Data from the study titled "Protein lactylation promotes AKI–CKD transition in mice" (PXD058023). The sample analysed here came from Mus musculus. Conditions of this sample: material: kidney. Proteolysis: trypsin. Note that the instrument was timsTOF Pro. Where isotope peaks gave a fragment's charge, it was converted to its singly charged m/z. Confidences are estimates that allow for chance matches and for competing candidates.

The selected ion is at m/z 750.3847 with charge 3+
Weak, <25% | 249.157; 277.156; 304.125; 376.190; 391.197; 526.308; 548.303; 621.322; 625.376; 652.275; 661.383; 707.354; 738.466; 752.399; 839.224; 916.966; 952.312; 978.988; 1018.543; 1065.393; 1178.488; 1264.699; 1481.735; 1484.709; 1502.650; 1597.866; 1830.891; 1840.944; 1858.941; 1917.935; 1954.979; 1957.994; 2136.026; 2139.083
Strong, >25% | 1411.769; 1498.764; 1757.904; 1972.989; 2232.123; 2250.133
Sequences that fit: {"LYNTC(cam)SVFGPDGSLLVK(hib)HR": "90%"}
Error: +0.5 ppm; Protein: Omega-amidase NIT2 (Nit2, Q9JHW2); Protein's organism: Mus musculus
Ion assignments:
- 526.308: y3
- 625.376: y4
- 738.466: y5
- 1264.699: y11
- 1411.769: y12
- 1597.866: y14
- 1757.904: y15
- 1858.941: y16
- 1972.989: y17
- 2136.026: y18
- 277.156: b2
- 391.197: b3
- 652.275: b5
- 1840.944: y16-H2O
- 1954.979: y17-H2O
- 249.157: a2